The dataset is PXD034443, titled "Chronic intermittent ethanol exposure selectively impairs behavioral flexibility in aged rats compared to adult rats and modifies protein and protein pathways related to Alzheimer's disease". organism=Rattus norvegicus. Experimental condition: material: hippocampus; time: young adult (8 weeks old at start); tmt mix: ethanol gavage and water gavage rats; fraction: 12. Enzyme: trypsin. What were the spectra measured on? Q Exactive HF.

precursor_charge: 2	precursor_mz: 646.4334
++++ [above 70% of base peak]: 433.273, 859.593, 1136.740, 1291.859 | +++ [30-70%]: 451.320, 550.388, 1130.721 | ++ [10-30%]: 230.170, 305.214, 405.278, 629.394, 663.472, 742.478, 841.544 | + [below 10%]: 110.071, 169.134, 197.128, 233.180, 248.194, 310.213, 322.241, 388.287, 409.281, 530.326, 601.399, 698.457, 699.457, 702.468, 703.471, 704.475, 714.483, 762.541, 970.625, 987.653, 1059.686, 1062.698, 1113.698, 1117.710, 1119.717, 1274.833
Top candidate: [TMTpro]-AGPVLVK[TMTpro] (0.65); else [TMTpro]-AGPVVLK[TMTpro] (0.05); else none of these (0.30)
The peaks leave doubt about the order of one residue pair.
Assigned peaks (best match): y5 = 859.593; precursor = 1291.859; b2 = 433.273; y1 = 451.320; y2 = 550.388; y3 = 663.472; b5 = 742.478; b4 = 629.394; a2 = 405.278; b6 = 841.544; cleaved tag = 305.214; internal PVL = 310.213; a4 = 601.399; internal PV = 197.128; y4 = 762.541; b3 = 530.326; internal PV-28 = 169.134; a5 = 714.483; internal PVLV = 409.281